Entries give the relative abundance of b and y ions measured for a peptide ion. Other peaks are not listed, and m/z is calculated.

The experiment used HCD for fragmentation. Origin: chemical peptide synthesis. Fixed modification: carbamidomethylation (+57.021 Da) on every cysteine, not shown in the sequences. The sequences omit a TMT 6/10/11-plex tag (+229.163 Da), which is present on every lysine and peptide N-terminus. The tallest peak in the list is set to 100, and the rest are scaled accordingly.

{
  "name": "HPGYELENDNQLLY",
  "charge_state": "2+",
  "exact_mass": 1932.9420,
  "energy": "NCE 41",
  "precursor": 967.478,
  "ions": [[182.081, 3, "y1"], [295.165, 2, "y2"], [367.229, 100, "b1"], [521.303, 12, "b3"], [528.272, 9, "b7^2"], [585.293, 3, "b8^2"], [642.807, 6, "b9^2"], [684.367, 11, "b4"], [699.828, 2, "b10^2"], [813.409, 22, "b5"], [926.493, 6, "b6"], [1055.536, 5, "b7"], [1169.579, 1, "b8"], [1284.606, 1, "b9"]]
}

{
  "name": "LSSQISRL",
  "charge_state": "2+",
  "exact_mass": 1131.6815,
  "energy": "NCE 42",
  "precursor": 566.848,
  "ions": [[132.102, 5, "y1"], [288.203, 7, "y2"], [343.254, 34, "b1"], [375.235, 10, "y3"], [430.286, 21, "b2"], [488.319, 6, "y4"], [501.301, 27, "b7^2"], [517.318, 33, "b3"], [616.378, 6, "y5"], [645.377, 100, "b4"], [703.410, 8, "y6"], [758.461, 27, "b5"], [790.442, 38, "y7"], [845.493, 16, "b6"]]
}

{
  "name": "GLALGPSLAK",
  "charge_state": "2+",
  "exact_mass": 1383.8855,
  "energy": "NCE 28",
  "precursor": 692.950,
  "ions": [[287.192, 10, "b1"], [376.276, 36, "y1"], [400.276, 41, "b2"], [447.313, 31, "y2"], [471.313, 70, "b3"], [560.397, 13, "y3"], [584.397, 91, "b4"], [641.418, 60, "b5"], [744.482, 61, "y5"], [801.503, 100, "y6"], [914.587, 37, "y7"], [938.587, 13, "b8"], [985.624, 29, "y8"], [1009.624, 17, "b9"]]
}

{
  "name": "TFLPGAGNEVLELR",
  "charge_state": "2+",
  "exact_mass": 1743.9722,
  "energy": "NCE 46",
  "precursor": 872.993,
  "ions": [[175.119, 51, "y1"], [288.203, 46, "y2"], [331.218, 100, "b1"], [417.246, 4, "y3"], [478.286, 65, "b2"], [530.330, 5, "y4"], [591.370, 38, "b3"], [629.398, 9, "y5"], [745.445, 9, "b5"], [758.441, 2, "y6"], [816.482, 3, "b6"], [872.484, 1, "y7"], [873.503, 4, "b7"], [929.505, 2, "y8"], [987.546, 3, "b8"], [1000.542, 1, "y9"], [1057.564, 3, "y10"], [1116.589, 2, "b9"], [1154.616, 9, "y11"], [1267.700, 1, "y12"]]
}

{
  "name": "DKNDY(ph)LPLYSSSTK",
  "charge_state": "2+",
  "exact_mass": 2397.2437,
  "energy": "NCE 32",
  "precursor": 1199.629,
  "ions": [[345.197, 32, "b1"], [376.276, 54, "y1"], [477.323, 29, "y2"], [564.355, 29, "y3"], [651.387, 35, "y4"], [702.455, 18, "b2"], [738.419, 56, "y5"], [749.391, 8, "b8^2"], [816.498, 22, "b3"], [830.923, 4, "b9^2"], [901.483, 38, "y6"], [931.525, 79, "b4"], [1014.567, 4, "y7"], [1027.534, 100, "y13^2"], [1111.620, 85, "y8"], [1174.555, 18, "b5"], [1224.704, 12, "y9"], [1287.639, 42, "b6"], [1467.733, 28, "y10"], [1497.776, 14, "b8"], [1582.760, 7, "y11"], [1660.839, 13, "b9"], [1696.803, 5, "y12"]]
}

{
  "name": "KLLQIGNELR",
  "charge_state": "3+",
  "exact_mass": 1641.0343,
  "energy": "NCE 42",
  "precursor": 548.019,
  "ions": [[175.119, 100, "y1"], [288.203, 75, "y2"], [294.218, 30, "b1^2"], [350.760, 38, "b2^2"], [407.302, 38, "b3^2"], [417.246, 3, "y3"], [471.331, 59, "b4^2"], [527.873, 9, "b5^2"], [531.289, 3, "y4"], [556.384, 25, "b6^2"], [587.428, 11, "b1"], [588.310, 18, "y5"], [613.405, 23, "b7^2"], [677.927, 7, "b8^2"], [700.512, 5, "b2"], [701.394, 15, "y6"], [813.596, 5, "b3"], [829.453, 13, "y7"], [942.537, 11, "y8"], [1055.621, 11, "y9"]]
}

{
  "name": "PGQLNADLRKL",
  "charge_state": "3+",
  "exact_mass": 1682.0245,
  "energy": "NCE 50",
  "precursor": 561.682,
  "ions": [[132.102, 10, "y1"], [323.234, 57, "y3^2"], [379.776, 82, "y4^2"], [384.244, 49, "b2"], [489.360, 64, "y2"], [512.303, 100, "b3"], [625.387, 19, "b4"], [645.461, 9, "y3"], [739.430, 22, "b5"], [758.545, 18, "y4"], [810.467, 4, "b6"], [925.494, 17, "b7"], [1058.652, 4, "y7"], [1299.795, 4, "y9"]]
}

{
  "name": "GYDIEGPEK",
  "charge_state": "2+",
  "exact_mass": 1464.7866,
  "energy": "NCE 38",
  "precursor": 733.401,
  "ions": [[287.192, 17, "b1"], [376.276, 41, "y1"], [450.255, 12, "b2"], [451.263, 3, "y6^2"], [565.282, 100, "b3"], [602.371, 19, "y3"], [659.393, 55, "y4"], [678.366, 17, "b4"], [788.435, 18, "y5"], [807.409, 36, "b5"], [864.430, 14, "b6"], [901.519, 20, "y6"], [1016.546, 7, "y7"], [1090.525, 7, "b8"], [1179.609, 3, "y8"]]
}

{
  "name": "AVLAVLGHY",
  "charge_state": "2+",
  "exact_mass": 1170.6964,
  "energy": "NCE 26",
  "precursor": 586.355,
  "ions": [[182.081, 2, "y1"], [301.207, 2, "b1"], [319.140, 30, "y2"], [376.162, 23, "y3"], [400.276, 4, "b2"], [489.246, 14, "y4"], [495.819, 69, "b8^2"], [513.360, 6, "b3"], [584.397, 25, "b4"], [588.314, 4, "y5"], [659.351, 2, "y6"], [683.465, 46, "b5"], [772.435, 2, "y7"], [796.549, 37, "b6"], [853.571, 100, "b7"], [871.504, 1, "y8"]]
}

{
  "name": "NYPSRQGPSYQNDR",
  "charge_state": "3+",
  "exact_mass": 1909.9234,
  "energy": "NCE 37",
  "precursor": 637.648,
  "ions": [[175.119, 100, "y1"], [290.146, 5, "y2"], [344.213, 27, "b1"], [348.159, 1, "y5^2"], [404.189, 7, "y3"], [424.235, 28, "b5^2"], [440.201, 10, "y7^2"], [468.712, 3, "y8^2"], [488.264, 6, "b6^2"], [507.276, 52, "b2"], [516.775, 11, "b7^2"], [532.247, 10, "y4"], [565.301, 3, "b8^2"], [604.329, 3, "b3"], [608.817, 26, "b9^2"], [610.792, 3, "y10^2"], [654.308, 2, "y11^2"], [690.349, 21, "b10^2"], [691.361, 15, "b4"], [695.311, 13, "y5"], [702.834, 22, "y12^2"], [754.378, 22, "b11^2"], [782.343, 16, "y6"], [784.366, 16, "y13^2"], [811.400, 13, "b12^2"], [847.462, 4, "b5"], [868.913, 94, "b13^2"], [879.396, 55, "y7"], [936.417, 35, "y8"], [1064.476, 17, "y9"]]
}

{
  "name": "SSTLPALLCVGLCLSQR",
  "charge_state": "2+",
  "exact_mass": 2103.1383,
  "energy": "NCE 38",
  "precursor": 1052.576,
  "ions": [[175.119, 22, "y1"], [303.178, 4, "y2"], [317.202, 25, "b1"], [390.210, 6, "y3"], [404.234, 27, "b2"], [503.294, 6, "y4"], [505.282, 100, "b3"], [618.366, 71, "b4"], [663.324, 6, "y5"], [715.419, 4, "b5"], [776.408, 2, "y6"], [786.456, 22, "b6"], [833.430, 13, "y7"], [899.540, 20, "b7"], [932.498, 8, "y8"], [1012.624, 13, "b8"], [1092.529, 14, "y9"], [1172.655, 4, "b9"], [1205.613, 12, "y10"], [1318.697, 7, "y11"], [1328.745, 2, "b11"], [1389.734, 5, "y12"], [1441.829, 2, "b12"], [1486.787, 53, "y13"], [1599.871, 6, "y14"], [1700.919, 2, "y15"], [1787.951, 2, "y16"]]
}

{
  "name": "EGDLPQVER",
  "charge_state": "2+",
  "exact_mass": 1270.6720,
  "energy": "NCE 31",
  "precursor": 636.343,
  "ions": [[175.119, 36, "y1"], [304.162, 1, "y2"], [359.213, 14, "b1"], [403.230, 1, "y3"], [416.234, 2, "b2"], [531.261, 100, "b3"], [628.341, 15, "y5"], [644.345, 44, "b4"], [741.425, 97, "y6"], [856.452, 3, "y7"], [869.457, 23, "b6"], [913.474, 19, "y8"], [968.525, 11, "b7"], [1097.568, 31, "b8"]]
}